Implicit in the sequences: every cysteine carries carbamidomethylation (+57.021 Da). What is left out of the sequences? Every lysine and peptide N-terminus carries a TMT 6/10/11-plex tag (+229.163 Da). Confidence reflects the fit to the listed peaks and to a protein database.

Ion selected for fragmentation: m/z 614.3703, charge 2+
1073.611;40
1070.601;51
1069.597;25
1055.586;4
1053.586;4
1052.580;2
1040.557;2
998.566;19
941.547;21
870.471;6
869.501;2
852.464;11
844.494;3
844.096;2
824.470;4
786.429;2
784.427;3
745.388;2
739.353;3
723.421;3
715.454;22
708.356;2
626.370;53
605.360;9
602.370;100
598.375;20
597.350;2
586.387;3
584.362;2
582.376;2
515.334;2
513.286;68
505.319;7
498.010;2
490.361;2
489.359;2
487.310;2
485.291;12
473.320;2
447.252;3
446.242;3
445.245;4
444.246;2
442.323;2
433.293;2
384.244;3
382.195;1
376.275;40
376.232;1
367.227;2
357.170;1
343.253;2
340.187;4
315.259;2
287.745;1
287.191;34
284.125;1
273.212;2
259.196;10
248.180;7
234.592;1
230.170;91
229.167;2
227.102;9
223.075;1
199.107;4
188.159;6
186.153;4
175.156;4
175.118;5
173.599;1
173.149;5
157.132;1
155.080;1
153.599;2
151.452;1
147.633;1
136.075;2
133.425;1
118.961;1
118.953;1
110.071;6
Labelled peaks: 376.275 -> y1, 505.319 -> y2, 602.370 -> y3, 715.454 -> y4, 844.494 -> y5, 941.547 -> y6, 287.191 -> b1, 384.244 -> b2, 513.286 -> b3, 626.370 -> b4, 723.421 -> b5, 852.464 -> b6, 487.310 -> y2-H2O, 584.362 -> y3-H2O, 259.196 -> a1, 485.291 -> a3, 598.375 -> a4, 824.470 -> a6, 605.360 -> precursor-H2O 2+, 199.107 -> int(PE-CO), 227.102 -> int(PE), 340.187 -> int(PEL), 230.170 -> intact tag
Best hit: GPELPEK
How sure: secure
Modifications: only the fixed ones
Chemical formula: C50[13C]8H96N10[15N]2O16
Calculated monoisotopic mass: 1226.7276 Da
Matched intensity: 66%
Bonds covered: 6 of 6
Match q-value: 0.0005
Measured neutral mass: 1226.726 Da
Residues the ladder does not order: none

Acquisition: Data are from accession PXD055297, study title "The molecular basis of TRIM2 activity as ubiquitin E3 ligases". The study's record names Homo sapiens and Mus musculus. Sample details: method: TMT isobaric labelling, high pH reversed-phase fractionation, nanoLC-MS/MS DDA; fraction: fraction 10. Proteins were subjected to digestion with trypsin. Acquired with HCD fragmentation.